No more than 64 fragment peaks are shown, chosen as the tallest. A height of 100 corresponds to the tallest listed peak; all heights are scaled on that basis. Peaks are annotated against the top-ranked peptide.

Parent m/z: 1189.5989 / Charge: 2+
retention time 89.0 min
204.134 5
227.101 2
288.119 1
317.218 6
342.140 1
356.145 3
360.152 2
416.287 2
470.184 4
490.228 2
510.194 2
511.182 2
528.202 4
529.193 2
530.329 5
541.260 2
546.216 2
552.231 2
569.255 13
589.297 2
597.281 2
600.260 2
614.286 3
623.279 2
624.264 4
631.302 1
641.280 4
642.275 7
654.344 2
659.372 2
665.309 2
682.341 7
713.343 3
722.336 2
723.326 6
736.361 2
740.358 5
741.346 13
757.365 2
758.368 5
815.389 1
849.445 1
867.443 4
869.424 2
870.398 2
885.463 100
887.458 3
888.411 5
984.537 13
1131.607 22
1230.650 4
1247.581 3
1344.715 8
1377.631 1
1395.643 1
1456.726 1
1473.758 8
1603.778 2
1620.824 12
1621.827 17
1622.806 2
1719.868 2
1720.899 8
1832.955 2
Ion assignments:
* 204.134 = y2
* 227.101 = int(PE)
* 288.119 = int(TGE)
* 317.218 = y3
* 342.140 = b4-H2O
* 356.145 = int(PEE)
* 360.152 = b4
* 416.287 = y4
* 490.228 = int(VFEN)
* 528.202 = b6-H2O
* 529.193 = b6-NH3
* 530.329 = y5
* 546.216 = b6
* 569.255 = int(PEENV)
* 642.275 = b7-NH3
* 659.372 = y6
* 682.341 = int(PEENVL)
* 740.358 = b8-H2O
* 741.346 = b8-NH3
* 758.368 = b8
* 885.463 = y8
* 888.411 = b9-NH3
* 984.537 = y9
* 1131.607 = y10
* 1247.581 = b12
* 1344.715 = y12
* 1377.631 = b13-NH3
* 1456.726 = y13-NH3
* 1473.758 = y13
* 1620.824 = y14
* 1621.827 = y14+i
Best match: GSNTGELVFENVFVPEENVLGK
Conf.: 99%
Monoisotopic mass: 2377.1802 Da
Intensity explained: 77%
Bond coverage: 13 of 21
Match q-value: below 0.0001
Order not shown by the fragments: G1-T4, G5-E6, L7-V8, N11-V12, P15-E16, G21-K22

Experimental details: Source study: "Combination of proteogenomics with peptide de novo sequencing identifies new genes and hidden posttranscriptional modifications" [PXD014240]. Sample species: Sordaria macrospora. Sample conditions: strain: R19027 (wild type); genotype: wild type; genome: PRJNA391581; material: mycelium; time: 7 days; medium: BMM liquid medium; method: trypsin digestion, pH 8. The proteins underwent trypsin digestion.